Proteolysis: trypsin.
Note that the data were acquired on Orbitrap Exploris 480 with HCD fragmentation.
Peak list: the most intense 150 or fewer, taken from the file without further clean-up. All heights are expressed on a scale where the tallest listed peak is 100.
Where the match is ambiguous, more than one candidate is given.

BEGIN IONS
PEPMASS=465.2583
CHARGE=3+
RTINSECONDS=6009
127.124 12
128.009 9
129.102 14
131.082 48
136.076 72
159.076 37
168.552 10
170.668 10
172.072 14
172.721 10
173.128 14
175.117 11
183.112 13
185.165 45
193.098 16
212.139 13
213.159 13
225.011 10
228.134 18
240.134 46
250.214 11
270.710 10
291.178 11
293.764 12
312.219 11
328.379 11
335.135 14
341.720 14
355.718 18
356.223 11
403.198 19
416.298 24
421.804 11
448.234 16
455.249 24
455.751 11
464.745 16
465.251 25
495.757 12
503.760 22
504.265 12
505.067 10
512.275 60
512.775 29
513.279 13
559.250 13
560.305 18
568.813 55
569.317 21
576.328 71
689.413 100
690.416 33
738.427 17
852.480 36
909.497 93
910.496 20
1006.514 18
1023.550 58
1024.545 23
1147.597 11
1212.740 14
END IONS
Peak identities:
ion	m/z
y5	689.413
y7	909.497
imm. Y	136.076
y4	576.328
y8 2+	512.275
y8	1023.550
y9 2+	568.813
a2	131.082
b3-H2O	240.134
int VL-CO	185.165
b2	159.076
y6	852.480
y5 isotope	690.416
y8 2+ isotope	512.775
y3	416.298
y7 2+	455.249
y8 isotope	1024.545
y8-NH3 2+	503.760
y9 2+ isotope	569.317
y7 isotope	910.496
y8-NH3	1006.514
y9-NH3 2+	560.305
int LN	228.134
y1-H2O	129.102
int NGY	335.135
int NG	172.072
int VL	213.159
y8 2+ 2nd isotope	513.279
y8-NH3 2+ isotope	504.265
y7 2+ isotope	455.751
First choice: GTVLNGYLC(cam)LRK
Probability: 0.99
Theoretical neutral mass: 1392.7548 Da | Precursor mass error: -1.2 ppm | Explained intensity: 73% | Backbone bonds with an ion: 8 of 11 | Termini: one end was not made by the enzyme | Order not fixed by the main ion series: G1-T2, L10-K12